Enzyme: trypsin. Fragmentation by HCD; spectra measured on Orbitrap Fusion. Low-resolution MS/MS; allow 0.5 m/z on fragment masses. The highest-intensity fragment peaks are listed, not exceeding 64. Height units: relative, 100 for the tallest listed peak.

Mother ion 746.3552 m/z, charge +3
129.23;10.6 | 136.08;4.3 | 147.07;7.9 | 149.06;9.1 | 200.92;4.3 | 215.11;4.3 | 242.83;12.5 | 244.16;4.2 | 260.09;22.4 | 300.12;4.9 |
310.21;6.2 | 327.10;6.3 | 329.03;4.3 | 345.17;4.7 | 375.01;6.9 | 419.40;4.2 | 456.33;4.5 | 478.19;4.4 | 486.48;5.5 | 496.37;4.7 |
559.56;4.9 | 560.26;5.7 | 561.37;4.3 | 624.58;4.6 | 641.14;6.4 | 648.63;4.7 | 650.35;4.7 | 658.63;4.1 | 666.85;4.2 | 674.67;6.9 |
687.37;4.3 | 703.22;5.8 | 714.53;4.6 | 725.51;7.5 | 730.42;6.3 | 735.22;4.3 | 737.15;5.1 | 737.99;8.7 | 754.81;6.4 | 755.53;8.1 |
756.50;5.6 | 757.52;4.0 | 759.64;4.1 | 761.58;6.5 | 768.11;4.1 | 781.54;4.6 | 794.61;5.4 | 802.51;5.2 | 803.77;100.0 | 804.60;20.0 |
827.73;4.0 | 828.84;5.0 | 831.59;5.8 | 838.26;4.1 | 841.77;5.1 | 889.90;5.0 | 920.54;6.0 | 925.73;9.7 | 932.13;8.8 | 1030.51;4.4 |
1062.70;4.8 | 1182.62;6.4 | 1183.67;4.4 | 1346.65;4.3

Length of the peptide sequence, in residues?
Number of residues: 20.

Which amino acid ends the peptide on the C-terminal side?
Lysine, K.

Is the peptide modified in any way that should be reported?
No reportable modification.

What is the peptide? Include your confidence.
MQESGVPPSFDEMKDALDLK, near certain

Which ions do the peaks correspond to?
{"129.23": "y1-H2O", "147.07": "y1", "260.09": "y2 or b2", "754.81": "y13++", "802.51": "y7", "803.77": "y14++", "932.13": "b17++", "1062.70": "y9"}

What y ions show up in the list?
y1, y7, y9, y13 and y14.

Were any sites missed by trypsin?
missed=1; after K14.

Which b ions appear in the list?
b17.

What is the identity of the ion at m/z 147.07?
The annotation at m/z 147.07 is y1, which stands for the last residue (K), charge 1+.